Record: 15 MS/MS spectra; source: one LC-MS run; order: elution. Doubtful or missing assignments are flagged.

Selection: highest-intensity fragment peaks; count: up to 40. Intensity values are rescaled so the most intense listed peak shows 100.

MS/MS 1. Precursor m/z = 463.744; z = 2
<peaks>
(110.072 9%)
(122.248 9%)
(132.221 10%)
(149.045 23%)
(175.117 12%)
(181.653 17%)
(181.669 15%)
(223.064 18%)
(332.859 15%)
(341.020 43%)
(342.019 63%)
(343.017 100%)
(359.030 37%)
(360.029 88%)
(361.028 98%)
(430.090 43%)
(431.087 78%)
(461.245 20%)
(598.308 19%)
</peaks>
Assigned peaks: 175.117 y1, 461.245 y5, 598.308 y6, 110.072 H immonium
Putative peptide: LSQHAGSAR
Reliability: 85%
Could also be: none
Modifications: none | Calculated monoisotopic mass: 925.4730 Da | Cleavages seen: 3 of 8 | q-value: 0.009 | Protein: Tryptophan synthase beta chain (trpB, P9WFX9)

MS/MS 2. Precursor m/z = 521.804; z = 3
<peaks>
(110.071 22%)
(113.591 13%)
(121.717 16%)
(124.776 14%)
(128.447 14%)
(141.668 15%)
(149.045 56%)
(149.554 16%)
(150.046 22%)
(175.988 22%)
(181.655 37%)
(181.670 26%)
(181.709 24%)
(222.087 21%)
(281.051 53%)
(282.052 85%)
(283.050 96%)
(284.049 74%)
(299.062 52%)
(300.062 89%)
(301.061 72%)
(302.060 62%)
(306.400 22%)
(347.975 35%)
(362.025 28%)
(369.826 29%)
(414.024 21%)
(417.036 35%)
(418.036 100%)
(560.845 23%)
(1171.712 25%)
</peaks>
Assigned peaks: no ion series assigned
Putative peptide: no reliable match

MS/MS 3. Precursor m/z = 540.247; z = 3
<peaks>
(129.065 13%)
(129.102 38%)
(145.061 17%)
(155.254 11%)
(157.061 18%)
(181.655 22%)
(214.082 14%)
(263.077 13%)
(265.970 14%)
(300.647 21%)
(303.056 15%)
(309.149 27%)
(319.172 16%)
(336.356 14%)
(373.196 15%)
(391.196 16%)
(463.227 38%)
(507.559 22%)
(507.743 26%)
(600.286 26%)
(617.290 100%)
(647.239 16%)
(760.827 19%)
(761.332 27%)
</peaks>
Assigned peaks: no ion series assigned
Putative peptide: no confident match

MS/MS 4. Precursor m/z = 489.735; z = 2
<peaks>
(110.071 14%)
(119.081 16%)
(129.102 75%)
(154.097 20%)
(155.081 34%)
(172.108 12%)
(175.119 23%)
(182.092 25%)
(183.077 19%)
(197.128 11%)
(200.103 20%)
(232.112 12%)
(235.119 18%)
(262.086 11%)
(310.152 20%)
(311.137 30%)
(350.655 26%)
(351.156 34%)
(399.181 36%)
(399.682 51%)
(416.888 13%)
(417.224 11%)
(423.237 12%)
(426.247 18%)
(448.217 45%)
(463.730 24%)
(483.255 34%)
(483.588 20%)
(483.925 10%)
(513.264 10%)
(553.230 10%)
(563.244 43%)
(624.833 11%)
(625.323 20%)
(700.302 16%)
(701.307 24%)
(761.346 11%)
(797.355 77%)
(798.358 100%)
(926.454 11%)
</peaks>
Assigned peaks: no ion series assigned
Putative peptide: not identified

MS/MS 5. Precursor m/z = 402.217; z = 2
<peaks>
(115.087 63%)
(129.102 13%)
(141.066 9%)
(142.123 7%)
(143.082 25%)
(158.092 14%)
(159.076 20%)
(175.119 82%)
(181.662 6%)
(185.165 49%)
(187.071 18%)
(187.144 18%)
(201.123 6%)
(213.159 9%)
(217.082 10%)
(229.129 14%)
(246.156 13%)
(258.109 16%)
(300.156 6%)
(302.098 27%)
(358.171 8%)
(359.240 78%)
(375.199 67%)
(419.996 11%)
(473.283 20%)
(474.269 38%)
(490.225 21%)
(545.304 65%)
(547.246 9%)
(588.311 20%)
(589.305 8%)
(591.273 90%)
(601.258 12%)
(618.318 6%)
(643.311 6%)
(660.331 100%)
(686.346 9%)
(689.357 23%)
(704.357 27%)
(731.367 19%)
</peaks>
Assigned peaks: 175.119 y1, 375.199 y3, 490.225 y4, 591.273 y5, 704.357 y6, 213.159 b2, 158.092 y1-NH3, 358.171 y3-NH3, 686.346 y6-H2O, 185.165 a2
Putative peptide: VLTDAER
Reliability: 90%
Could also be: none
Modifications: none | Calculated monoisotopic mass: 802.4185 Da | Cleavages seen: 5 of 6 | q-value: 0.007 | Protein: Serine/threonine-protein kinase PknB (pknB, P9WI81)
Likely co-fragmented peptide: AADADLAR, 2+, precursor 401.71. Ions: 143.082 b2, 246.156 y2, 258.109 b3, 359.240 y3, 474.269 y4, 545.304 y5, 660.331 y6, 731.367 y7

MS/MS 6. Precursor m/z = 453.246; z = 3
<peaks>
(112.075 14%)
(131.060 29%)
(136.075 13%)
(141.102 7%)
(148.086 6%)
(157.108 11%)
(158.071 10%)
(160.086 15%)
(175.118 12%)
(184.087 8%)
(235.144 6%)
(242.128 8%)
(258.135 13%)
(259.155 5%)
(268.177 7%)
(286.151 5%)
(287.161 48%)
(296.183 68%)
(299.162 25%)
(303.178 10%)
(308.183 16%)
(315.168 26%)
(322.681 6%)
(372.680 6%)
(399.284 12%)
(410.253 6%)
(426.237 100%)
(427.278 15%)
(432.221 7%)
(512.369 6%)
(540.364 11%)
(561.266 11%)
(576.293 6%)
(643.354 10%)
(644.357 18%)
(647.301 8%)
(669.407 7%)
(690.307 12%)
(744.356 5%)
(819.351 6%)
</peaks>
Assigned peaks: no ion series assigned
Putative peptide: unassigned

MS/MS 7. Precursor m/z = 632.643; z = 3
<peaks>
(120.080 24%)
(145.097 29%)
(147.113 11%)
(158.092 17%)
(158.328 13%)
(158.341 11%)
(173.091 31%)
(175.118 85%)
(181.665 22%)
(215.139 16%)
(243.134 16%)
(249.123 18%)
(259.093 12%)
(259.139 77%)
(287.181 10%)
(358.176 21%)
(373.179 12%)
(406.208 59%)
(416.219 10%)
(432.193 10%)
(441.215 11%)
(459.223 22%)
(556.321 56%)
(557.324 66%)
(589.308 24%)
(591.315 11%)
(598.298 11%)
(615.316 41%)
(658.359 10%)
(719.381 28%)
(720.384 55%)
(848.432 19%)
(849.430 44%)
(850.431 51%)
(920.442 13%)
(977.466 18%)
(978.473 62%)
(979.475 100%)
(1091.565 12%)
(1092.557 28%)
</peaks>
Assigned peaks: no ion series assigned
Putative peptide: not identified

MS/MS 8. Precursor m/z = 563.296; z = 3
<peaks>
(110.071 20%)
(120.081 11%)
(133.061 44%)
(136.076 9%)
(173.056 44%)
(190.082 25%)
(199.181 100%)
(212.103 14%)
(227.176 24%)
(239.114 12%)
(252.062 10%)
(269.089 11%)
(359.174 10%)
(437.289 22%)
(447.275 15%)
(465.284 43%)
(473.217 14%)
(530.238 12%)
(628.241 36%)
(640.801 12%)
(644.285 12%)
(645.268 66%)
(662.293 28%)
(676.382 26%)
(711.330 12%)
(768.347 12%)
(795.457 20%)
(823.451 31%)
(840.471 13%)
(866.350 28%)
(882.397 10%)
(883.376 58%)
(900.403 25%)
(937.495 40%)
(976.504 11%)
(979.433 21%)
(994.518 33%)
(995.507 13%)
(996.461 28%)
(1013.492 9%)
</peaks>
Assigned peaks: no ion series assigned
Putative peptide: none found

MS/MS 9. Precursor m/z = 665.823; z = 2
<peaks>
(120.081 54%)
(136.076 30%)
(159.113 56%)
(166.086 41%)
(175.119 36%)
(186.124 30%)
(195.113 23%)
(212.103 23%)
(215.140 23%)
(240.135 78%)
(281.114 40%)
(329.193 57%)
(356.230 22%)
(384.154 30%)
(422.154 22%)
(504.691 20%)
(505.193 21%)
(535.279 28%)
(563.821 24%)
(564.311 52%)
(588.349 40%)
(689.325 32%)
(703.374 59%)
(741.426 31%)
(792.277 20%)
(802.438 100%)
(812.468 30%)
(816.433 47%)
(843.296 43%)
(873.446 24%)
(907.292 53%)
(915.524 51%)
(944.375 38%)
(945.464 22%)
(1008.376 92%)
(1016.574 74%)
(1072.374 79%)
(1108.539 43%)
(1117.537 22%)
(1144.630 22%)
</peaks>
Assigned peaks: no ion series assigned
Putative peptide: not identified

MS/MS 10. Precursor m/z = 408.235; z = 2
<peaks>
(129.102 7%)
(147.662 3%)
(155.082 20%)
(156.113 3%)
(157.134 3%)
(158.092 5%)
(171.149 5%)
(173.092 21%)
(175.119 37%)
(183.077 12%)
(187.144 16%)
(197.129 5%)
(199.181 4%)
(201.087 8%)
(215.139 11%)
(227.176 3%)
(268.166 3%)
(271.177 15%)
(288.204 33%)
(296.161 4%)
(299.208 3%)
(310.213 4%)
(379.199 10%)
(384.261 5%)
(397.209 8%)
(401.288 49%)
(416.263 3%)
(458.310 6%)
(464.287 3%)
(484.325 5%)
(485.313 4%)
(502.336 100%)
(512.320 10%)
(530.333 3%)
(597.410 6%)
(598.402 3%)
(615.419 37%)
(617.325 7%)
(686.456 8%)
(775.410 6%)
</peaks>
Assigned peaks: 175.119 y1, 288.204 y2, 401.288 y3, 530.333 y4, 158.092 y1-NH3, 271.177 y2-NH3, 384.261 y3-NH3, 512.320 y4-H2O
Putative peptide: GDLELLR
Reliability: 75%
Could also be: none

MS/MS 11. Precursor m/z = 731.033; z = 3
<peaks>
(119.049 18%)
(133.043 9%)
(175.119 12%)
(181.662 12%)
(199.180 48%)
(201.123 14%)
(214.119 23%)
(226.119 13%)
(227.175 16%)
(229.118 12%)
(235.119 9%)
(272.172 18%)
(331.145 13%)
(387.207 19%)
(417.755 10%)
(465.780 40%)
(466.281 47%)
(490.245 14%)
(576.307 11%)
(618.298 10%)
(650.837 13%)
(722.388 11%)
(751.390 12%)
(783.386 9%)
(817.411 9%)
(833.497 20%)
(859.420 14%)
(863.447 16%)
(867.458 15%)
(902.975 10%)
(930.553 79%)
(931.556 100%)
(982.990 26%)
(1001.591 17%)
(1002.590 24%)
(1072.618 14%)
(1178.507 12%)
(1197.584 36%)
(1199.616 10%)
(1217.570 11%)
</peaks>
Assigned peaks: 175.119 y1, 1199.616 y11, 618.298 y16 3+, 226.119 b2, 133.043 C(cam) immonium
Putative peptide: QPLEHYHSGALTAHKSVC[Carbamidomethyl]R
Reliability: 40%
Could also be: none
Likely co-fragmented peptide: IIC[Carbamidomethyl]AVEENSTAAPPLTHIPR, 3+, precursor 730.38. Ions: 227.175 b2, 272.172 y2, 387.207 b3, 833.497 y7, 930.553 y8, 1001.591 y9

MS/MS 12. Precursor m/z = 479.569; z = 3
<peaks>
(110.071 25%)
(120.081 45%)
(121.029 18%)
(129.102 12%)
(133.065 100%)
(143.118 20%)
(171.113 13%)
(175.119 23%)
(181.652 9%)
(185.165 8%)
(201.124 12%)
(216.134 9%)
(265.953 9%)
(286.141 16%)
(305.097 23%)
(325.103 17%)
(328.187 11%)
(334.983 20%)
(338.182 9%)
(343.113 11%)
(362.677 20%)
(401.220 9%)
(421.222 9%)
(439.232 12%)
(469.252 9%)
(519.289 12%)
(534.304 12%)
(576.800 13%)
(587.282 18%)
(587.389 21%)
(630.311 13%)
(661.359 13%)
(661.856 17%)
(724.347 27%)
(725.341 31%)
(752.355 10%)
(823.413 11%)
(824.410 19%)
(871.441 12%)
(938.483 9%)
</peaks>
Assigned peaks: no ion series assigned
Putative peptide: not identified

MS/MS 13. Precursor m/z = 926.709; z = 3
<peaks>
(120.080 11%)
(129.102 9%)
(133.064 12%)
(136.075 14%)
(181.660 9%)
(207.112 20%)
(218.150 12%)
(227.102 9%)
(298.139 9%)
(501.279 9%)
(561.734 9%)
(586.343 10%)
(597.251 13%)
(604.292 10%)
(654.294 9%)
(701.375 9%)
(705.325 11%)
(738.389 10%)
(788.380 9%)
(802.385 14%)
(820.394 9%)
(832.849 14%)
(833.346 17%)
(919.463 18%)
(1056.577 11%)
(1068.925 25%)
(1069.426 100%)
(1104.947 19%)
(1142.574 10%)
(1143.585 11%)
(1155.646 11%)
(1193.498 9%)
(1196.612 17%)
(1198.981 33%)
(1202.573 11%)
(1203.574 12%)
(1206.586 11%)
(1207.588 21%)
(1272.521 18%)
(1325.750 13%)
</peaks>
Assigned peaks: no ion series assigned
Putative peptide: no confident match

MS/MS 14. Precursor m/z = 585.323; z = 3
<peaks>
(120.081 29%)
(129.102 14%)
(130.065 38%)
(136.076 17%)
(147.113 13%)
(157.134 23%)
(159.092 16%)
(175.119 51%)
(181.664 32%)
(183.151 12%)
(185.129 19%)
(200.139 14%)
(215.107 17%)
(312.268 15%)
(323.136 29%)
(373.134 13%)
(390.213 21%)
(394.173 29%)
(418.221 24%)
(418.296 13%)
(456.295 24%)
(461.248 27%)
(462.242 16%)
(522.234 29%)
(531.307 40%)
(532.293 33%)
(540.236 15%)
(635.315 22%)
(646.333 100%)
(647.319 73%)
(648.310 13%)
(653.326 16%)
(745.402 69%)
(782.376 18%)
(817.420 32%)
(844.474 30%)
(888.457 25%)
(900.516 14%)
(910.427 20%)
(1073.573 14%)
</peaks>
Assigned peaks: no ion series assigned
Putative peptide: none found
Part of the spectrum fits: EPNAQIEQVVDLWGR, 3+, precursor 585.30. Ions: 175.119 y1, 418.221 y3, 531.307 y4, 646.333 y5, 653.326 b6, 745.402 y6, 910.427 b8

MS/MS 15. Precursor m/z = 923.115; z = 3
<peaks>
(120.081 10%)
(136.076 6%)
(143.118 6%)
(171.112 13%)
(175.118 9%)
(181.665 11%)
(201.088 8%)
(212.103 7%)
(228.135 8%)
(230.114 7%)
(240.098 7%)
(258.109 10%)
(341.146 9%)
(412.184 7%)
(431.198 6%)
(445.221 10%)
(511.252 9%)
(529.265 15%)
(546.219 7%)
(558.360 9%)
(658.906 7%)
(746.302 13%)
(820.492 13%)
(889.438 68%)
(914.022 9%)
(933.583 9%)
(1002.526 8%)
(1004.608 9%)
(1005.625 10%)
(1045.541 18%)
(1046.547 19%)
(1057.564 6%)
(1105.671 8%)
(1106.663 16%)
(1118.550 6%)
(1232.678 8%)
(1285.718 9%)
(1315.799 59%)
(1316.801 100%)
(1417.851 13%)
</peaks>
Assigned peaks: no ion series assigned
Putative peptide: unknown

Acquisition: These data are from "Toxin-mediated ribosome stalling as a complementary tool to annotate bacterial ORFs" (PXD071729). Species sampled: Mycobacterium tuberculosis H37Rv. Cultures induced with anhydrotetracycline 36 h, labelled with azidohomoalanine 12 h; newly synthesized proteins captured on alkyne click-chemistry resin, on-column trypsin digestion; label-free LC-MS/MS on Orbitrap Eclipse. Protein cleavage by trypsin. The spectra were recorded on Orbitrap Eclipse.